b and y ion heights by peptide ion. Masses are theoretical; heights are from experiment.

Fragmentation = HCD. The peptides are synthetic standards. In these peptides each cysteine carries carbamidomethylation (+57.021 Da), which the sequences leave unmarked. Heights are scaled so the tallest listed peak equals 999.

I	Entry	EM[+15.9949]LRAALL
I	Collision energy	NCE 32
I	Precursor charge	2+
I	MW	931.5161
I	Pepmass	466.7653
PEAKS
m/z=132.102, I=856 y1
m/z=245.186, I=296 y2
m/z=277.085, I=88 b2
m/z=309.157, I=44 b5(2+)
m/z=344.676, I=99 b6(2+)
m/z=543.361, I=176 y5
m/z=546.270, I=44 b4
m/z=617.308, I=110 b5
m/z=656.445, I=472 y6
m/z=688.345, I=999 b6
m/z=801.429, I=505 b7
m/z=803.481, I=44 y7
$$$$

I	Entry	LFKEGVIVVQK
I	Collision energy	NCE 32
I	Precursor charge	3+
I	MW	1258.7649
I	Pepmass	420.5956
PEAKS
m/z=147.113, I=270 y1
m/z=237.158, I=50 y4(2+)
m/z=261.160, I=70 b2
m/z=275.171, I=609 y2
m/z=293.700, I=30 y5(2+)
m/z=374.240, I=979 y3
m/z=389.255, I=40 b3
m/z=473.308, I=999 y4
m/z=500.314, I=220 y9(2+)
m/z=518.297, I=100 b4
m/z=575.319, I=140 b5
m/z=586.392, I=350 y5
m/z=674.387, I=500 b6
m/z=685.461, I=20 y6
m/z=742.482, I=230 y7
m/z=787.471, I=120 b7
m/z=871.525, I=370 y8
m/z=999.620, I=20 y9
$$$$

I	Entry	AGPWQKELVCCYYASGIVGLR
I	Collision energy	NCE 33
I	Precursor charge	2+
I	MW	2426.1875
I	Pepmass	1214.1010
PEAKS
m/z=175.119, I=473 y1
m/z=226.119, I=315 b3
m/z=345.224, I=381 y3
m/z=412.198, I=999 b4
m/z=444.293, I=223 y4
m/z=540.257, I=368 b5
m/z=614.398, I=302 y6
m/z=668.352, I=184 b6
m/z=701.430, I=184 y7
m/z=772.468, I=368 y8
m/z=797.394, I=447 b7
m/z=910.478, I=460 b8
m/z=935.531, I=355 y9
m/z=1009.547, I=368 b9
m/z=1258.625, I=302 y11
m/z=1418.656, I=736 y12
m/z=1517.724, I=171 y13
m/z=1630.808, I=118 y14
$$$$

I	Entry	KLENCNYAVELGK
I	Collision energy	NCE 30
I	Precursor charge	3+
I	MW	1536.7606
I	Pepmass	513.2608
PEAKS
m/z=147.113, I=280 y1
m/z=204.134, I=230 y2
m/z=243.140, I=50 b4(2+)
m/z=273.168, I=50 y5(2+)
m/z=317.218, I=340 y3
m/z=380.176, I=70 b6(2+)
m/z=390.219, I=30 y7(2+)
m/z=446.261, I=420 y4
m/z=461.708, I=90 b7(2+)
m/z=485.272, I=210 b4
m/z=497.227, I=30 b8(2+)
m/z=545.329, I=859 y5
m/z=616.366, I=999 y6
m/z=645.302, I=140 b5
m/z=759.345, I=519 b6
m/z=779.430, I=150 y7
m/z=893.473, I=30 y8
m/z=922.409, I=110 b7
m/z=993.446, I=50 b8
$$$$

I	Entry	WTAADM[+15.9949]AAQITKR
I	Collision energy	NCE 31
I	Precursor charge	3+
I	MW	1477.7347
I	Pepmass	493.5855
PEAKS
m/z=175.119, I=441 y1
m/z=288.134, I=176 b2
m/z=303.214, I=88 y2
m/z=323.206, I=59 y5(2+)
m/z=358.724, I=88 y6(2+)
m/z=394.243, I=59 y7(2+)
m/z=404.262, I=382 y3
m/z=467.761, I=264 y8(2+)
m/z=517.346, I=382 y4
m/z=525.274, I=323 y9(2+)
m/z=545.235, I=29 b5
m/z=560.793, I=558 y10(2+)
m/z=596.311, I=999 y11(2+)
m/z=645.404, I=705 y5
m/z=646.835, I=793 y12(2+)
m/z=716.441, I=411 y6
m/z=787.478, I=323 y7
m/z=934.514, I=59 y8
m/z=1049.541, I=59 y9
m/z=1120.578, I=29 y10
$$$$

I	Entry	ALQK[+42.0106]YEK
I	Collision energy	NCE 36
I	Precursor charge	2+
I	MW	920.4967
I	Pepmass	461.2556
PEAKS
m/z=147.113, I=160 y1
m/z=185.128, I=679 b2
m/z=242.150, I=230 b4(2+)
m/z=276.155, I=20 y2
m/z=313.187, I=160 b3
m/z=439.219, I=80 y3
m/z=609.324, I=999 y4
m/z=737.383, I=509 y5
m/z=850.467, I=60 y6
$$$$

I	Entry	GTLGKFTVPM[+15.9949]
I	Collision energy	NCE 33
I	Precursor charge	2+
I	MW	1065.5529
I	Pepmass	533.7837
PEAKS
m/z=159.076, I=20 b2
m/z=166.053, I=150 y1
m/z=263.106, I=999 y2
m/z=329.182, I=20 b4
m/z=362.174, I=20 y3
m/z=457.277, I=30 b5
m/z=604.345, I=50 b6
m/z=705.393, I=40 b7
m/z=795.407, I=40 y7
m/z=804.461, I=100 b8
$$$$